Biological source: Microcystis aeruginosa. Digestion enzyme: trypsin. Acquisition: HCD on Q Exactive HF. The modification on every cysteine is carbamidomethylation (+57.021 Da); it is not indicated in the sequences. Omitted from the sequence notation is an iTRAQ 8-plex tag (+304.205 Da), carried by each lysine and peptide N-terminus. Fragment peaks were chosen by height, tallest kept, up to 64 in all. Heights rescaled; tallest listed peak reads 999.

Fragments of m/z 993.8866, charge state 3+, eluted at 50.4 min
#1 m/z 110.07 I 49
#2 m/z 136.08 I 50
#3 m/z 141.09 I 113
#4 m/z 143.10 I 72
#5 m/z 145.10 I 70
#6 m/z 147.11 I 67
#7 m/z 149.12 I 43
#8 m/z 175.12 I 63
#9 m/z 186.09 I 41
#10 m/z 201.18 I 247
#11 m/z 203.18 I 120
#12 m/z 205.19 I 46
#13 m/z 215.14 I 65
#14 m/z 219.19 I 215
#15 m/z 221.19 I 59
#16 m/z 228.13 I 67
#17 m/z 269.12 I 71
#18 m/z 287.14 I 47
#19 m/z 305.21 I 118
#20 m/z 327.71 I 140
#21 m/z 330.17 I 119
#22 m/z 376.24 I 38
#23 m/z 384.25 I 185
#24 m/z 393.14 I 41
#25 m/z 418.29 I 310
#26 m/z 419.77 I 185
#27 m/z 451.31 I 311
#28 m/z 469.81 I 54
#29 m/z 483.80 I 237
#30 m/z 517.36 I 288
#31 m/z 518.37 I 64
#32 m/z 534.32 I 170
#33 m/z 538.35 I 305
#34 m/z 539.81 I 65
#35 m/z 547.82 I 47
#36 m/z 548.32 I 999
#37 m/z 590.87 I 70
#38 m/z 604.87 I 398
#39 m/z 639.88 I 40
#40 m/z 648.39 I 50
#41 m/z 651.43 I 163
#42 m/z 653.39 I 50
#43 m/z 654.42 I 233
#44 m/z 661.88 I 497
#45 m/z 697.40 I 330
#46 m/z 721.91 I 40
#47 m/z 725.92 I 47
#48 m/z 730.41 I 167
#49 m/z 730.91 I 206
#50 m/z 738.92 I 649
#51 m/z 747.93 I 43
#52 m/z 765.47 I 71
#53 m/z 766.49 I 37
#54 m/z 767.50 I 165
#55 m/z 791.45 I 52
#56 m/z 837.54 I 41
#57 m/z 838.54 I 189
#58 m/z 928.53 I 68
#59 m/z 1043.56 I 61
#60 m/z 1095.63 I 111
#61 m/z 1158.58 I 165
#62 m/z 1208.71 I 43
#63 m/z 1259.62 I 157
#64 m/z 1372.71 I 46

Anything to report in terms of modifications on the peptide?
Yes. Mods: deamidation on N15.

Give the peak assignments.
451.31 -> y(1)+ +K; 538.35 -> y(2)+ +S; 651.43 -> y(3)+ +L; 765.47 -> y(4)+ +N; 928.53 -> y(5)+ +Y; 1043.56 -> y(6)+ +D; 1158.58 -> y(7)+ +N[Deamidated]; 1259.62 -> y(8)+ +T; 1372.71 -> y(9)+ +L; 418.29 -> b(1)+ +L; 517.36 -> b(2)+ +V; 654.42 -> b(3)+ +H; 327.71 -> b(3)++; 767.50 -> b(4)+ +L; 384.25 -> b(4)++; 838.54 -> b(5)+ +A; 419.77 -> b(5)++; 483.80 -> b(6)++ +Q; 1095.63 -> b(7)+ +E; 548.32 -> b(7)++; 1208.71 -> b(8)+ +I; 604.87 -> b(8)++; 661.88 -> b(9)++ +N; 697.40 -> b(10)++ +A; 747.93 -> b(11)++ +T; 539.81 -> b(7)-NH3++; 738.92 -> b(11)-H2O++; 186.09 -> internal NA; 215.14 -> internal TL; 228.13 -> internal IN; 287.14 -> internal NAT; 393.14 -> internal DYN; 110.07 -> immonium H; 136.08 -> immonium Y; 305.21 -> intact tag

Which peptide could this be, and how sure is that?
{"LVHLAQEINATLLTN[Deamidated]DYNLSK": "secure, 99%"}

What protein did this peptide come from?
PIN domain-containing protein (ycf81, B0JFX6), residues 247 to 267.

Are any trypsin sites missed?
Missed sites: 0.

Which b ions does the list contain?
b1, b2, b3, b4, b5, b6, b7, b8, b9, b10 and b11.

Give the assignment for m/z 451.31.
m/z 451.31, ion y(1)+, the last residue (K), charge 1+.